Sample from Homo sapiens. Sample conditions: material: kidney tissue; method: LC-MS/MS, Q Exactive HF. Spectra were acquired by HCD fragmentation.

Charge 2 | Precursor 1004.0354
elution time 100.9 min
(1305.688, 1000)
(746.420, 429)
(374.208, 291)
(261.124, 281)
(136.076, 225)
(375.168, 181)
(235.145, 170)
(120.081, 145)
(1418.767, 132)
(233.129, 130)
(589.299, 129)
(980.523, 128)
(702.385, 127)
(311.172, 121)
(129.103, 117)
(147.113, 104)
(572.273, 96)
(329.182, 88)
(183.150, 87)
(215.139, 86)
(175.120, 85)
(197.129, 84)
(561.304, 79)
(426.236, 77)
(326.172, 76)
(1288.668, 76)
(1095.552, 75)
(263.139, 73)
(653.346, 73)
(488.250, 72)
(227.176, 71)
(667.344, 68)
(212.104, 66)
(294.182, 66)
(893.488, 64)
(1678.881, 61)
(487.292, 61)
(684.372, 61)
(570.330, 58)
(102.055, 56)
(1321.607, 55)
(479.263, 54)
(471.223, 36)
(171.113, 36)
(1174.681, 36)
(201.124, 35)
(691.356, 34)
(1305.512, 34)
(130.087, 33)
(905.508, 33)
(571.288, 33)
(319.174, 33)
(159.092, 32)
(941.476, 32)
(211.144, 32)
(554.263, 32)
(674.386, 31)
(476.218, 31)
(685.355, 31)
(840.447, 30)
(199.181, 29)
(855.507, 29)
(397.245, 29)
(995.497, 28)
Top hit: LTNPYLPLDSFPGINAFK
Match confidence: almost certain
Other candidates: none in contention
Formula: C96H143N21O26; Precursor error: +2.5 ppm; Explained intensity: 82%; Bond coverage: 12 of 17; Source protein: Flavin-containing monooxygenase 1 (FMO1, Q01740); Residues whose order the peaks leave open: L1-T2, P7-L8, P12-I14, N15-A16
Fragment ions:
- 147.11: y1
- 294.18: y2
- 479.26: y4
- 746.42: y7
- 893.49: y8
- 980.52: y9
- 1095.55: y10
- 1305.69: y12
- 653.35: y12++
- 1418.77: y13
- 1678.88: y15
- 215.14: b2
- 329.18: b3
- 426.24: b4
- 589.30: b5
- 702.39: b6
- 129.10: y1-H2O
- 130.09: y1-NH3
- 1288.67: y12-NH3
- 197.13: b2-H2O
- 311.17: b3-H2O
- 571.29: b5-H2O
- 572.27: b5-NH3
- 684.37: b6-H2O
- 685.36: b6-NH3
- 561.30: a5
- 674.39: a6
- 171.11: internal GI
- 183.15: internal LP-CO
- 211.14: internal LP
- 212.10: internal NP
- 233.13: internal PY-CO
- 261.12: internal PY
- 326.17: internal PLD
- 374.21: internal PYL
- 375.17: internal NPY
- 476.22: internal TNPY
- 487.29: internal YLPL
- 488.25: internal NPYL
- 120.08: immonium F
- 136.08: immonium Y